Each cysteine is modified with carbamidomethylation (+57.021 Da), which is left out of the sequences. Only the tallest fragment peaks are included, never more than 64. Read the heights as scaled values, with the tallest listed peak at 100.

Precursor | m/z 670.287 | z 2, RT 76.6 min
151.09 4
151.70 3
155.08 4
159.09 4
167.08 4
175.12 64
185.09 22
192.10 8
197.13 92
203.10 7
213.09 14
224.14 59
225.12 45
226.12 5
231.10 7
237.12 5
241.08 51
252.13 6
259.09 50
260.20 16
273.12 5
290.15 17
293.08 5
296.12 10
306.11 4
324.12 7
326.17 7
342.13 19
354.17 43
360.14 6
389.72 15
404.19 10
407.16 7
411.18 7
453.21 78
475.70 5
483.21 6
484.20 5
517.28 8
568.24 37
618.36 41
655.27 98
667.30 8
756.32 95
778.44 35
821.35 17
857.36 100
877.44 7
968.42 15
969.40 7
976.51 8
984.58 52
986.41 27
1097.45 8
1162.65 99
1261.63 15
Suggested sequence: [Gln->pyro-Glu]-QIEETTSDYDR, probability 0.99
Modified residues: cyclisation to pyroglutamate on the N-terminus
Monoisotopic mass: 1338.5576 Da
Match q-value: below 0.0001
From protein: Chaperonin GroEL (groEL, P30718)
Taxon: Pseudomonas aeruginosa
Measured neutral mass: 1338.559 Da
Stretches of unproven order: Q1-I2
Interpreted peaks:
151.09 4 unknown
151.70 3 unknown
155.08 4 unknown
159.09 4 unknown
167.08 4 unknown
175.12 64 y1
185.09 22 internal TT-H2O
192.10 8 unknown
197.13 92 a2
203.10 7 internal TT
213.09 14 internal ET-H2O
224.14 59 unknown
225.12 45 b2
226.12 5 unknown
231.10 7 internal ET
237.12 5 unknown
241.08 51 internal EE-H2O
252.13 6 unknown
259.09 50 internal EE
260.20 16 unknown
273.12 5 y2-NH3
290.15 17 y2
293.08 5 unknown
296.12 10 unknown
306.11 4 unknown
324.12 7 unknown
326.17 7 a3
342.13 19 internal EET-H2O
354.17 43 b3
360.14 6 internal EET
389.72 15 unknown
404.19 10 unknown
407.16 7 unknown
411.18 7 unknown
453.21 78 y3
475.70 5 unknown
483.21 6 b4
484.20 5 unknown
517.28 8 unknown
568.24 37 y4
618.36 41 unknown
655.27 98 y5
667.30 8 b6-H2O
756.32 95 y6
778.44 35 unknown
821.35 17 unknown
857.36 100 y7
877.44 7 unknown
968.42 15 unknown
969.40 7 unknown
976.51 8 unknown
984.58 52 unknown
986.41 27 y8
1097.45 8 unknown
1162.65 99 unknown
1261.63 15 unknown

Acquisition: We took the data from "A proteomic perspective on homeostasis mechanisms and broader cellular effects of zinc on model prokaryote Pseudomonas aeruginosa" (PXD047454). This one is from Pseudomonas aeruginosa PAO1. Recorded for this sample: material: cells; medium: M9 minimal medium; time: 16 h (mid-log phase). Enzymatic digestion was performed using trypsin. Measurements were performed with Q Exactive as the instrument.